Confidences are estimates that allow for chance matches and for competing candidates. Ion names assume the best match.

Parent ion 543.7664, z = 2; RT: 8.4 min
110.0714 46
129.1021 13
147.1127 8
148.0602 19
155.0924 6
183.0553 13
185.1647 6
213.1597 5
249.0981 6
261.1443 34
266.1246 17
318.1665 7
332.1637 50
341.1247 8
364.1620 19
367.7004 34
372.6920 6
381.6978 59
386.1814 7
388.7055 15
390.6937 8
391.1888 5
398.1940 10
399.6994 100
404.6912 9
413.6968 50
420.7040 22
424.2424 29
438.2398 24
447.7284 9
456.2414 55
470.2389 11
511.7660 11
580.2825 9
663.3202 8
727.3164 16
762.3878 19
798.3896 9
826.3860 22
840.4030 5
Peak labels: y1 148.0602; y2 261.1443; b2 266.1246; b5 580.2825; b6 727.3164; b6^2 364.1620; b7 826.3860; b7^2 413.6968; b8^2 470.2389; b2-NH3 249.0981; b6-CH4SO 663.3202; b7-CH4SO 762.3878; b7-H2O^2 404.6912; a7 798.3896; precursor-CH4SO^2 511.7660; H immonium 110.0714
Matches:
  HQKGEM[Oxidation]VLE, 99%
Theoretical neutral mass: 1085.5175 Da | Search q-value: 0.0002 | Protein: Sphingolipid delta(4)-desaturase DES1 (DEGS1, O15121) | Location: 315-323 | Precursor neutral mass: 1085.518 Da

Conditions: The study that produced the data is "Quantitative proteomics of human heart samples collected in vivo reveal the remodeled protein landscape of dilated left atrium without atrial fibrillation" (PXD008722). Sample from Homo sapiens. Conditions of this sample: material: right atrium biopsy; clinical group: mitral valve regurgitation; fraction: 8. Cleaved with trypsin. Fragmentation by HCD; spectra measured on Q Exactive.